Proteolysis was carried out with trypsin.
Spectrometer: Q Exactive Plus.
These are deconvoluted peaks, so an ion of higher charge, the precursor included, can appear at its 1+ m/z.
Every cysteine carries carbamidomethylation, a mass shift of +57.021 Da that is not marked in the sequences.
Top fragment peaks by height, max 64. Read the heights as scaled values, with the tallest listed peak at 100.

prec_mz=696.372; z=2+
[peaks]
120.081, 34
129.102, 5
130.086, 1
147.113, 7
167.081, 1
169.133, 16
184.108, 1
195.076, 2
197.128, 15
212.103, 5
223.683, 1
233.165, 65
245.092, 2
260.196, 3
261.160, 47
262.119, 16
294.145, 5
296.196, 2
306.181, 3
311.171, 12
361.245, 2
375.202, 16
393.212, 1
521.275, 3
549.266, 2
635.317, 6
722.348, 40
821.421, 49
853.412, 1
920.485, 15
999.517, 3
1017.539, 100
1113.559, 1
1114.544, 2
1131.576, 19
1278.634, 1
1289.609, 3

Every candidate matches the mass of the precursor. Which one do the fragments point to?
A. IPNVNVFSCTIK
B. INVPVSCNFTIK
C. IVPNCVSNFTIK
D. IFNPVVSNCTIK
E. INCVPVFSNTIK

D. The counts of b and y ions that match are 5 for A, 4 for B, 4 for C, 12 for D and 4 for E.

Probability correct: 0.99
Explained peaks: 1017.539 = y9+, 233.165 = a2+, 821.421 = y7+, 261.160 = b2+, 722.348 = y6+, 120.081 = imm F, 1131.576 = y10+, 169.133 = internal PV-CO, 262.119 = internal FN, 375.202 = b3+, 197.128 = internal PV, 920.485 = y8+, 311.171 = internal NPV, 147.113 = y1+, 635.317 = y5+, 129.102 = y1-H2O+, 212.103 = internal NP, 999.517 = y9-H2O+, 521.275 = y4+, 260.196 = y2+, 361.245 = y3+, 296.196 = internal PVV, 1114.544 = b10-H2O+, 184.108 = internal NP-CO, 130.086 = y1-NH3+, 1113.559 = y10-H2O+